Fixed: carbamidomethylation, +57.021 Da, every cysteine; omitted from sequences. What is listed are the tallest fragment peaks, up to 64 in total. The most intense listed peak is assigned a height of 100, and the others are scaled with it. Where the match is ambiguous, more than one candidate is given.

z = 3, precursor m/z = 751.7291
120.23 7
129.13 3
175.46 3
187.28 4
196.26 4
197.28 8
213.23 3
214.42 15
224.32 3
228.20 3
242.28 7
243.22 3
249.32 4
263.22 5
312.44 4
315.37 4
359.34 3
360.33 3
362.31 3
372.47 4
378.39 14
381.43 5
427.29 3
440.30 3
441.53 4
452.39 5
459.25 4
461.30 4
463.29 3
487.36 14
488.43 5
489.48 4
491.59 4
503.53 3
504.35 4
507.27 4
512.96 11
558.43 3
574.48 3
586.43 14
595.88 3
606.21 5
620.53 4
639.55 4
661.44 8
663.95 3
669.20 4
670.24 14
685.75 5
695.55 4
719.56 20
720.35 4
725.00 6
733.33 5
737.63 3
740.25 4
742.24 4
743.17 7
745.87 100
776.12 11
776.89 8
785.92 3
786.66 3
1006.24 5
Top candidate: QLFDVVIVQADKPNFFTDR at M+1
ID confidence: 0.75
Other contenders: QLFDVVIVQADKPN(+0.98)FFTDR, probability 0.05
Either deamidation, or the instrument picked a heavier isotope.
Protein match: 5'-nucleotidase domain containing 2 (Nt5dc2, A0A2I3BR81) | Location: 322-340
Labelled peaks, taking the likeliest candidate: [(719.56, "y12^2"), (776.12, "y13^2"), (242.28, "b2"), (504.35, "b4"), (487.36, "b4-17"), (586.43, "b5-17"), (512.96, "y8^2 or b9-18^2"), (670.24, "y11^2 or b12-18^2"), (488.43, "b4-17 isotope")]

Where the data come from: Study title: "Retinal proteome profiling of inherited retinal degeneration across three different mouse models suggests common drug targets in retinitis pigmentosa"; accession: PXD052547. The sample was prepared from Mus musculus. Conditions of this sample: material: retina; genotype: RhoP23H/WT heterozygous; health: retinitis pigmentosa model (autosomal dominant). The protein sample was treated with trypsin for digestion. Tandem mass spectra were obtained on Orbitrap Fusion Lumos by means of HCD fragmentation. Fragment tolerance: 0.5 m/z.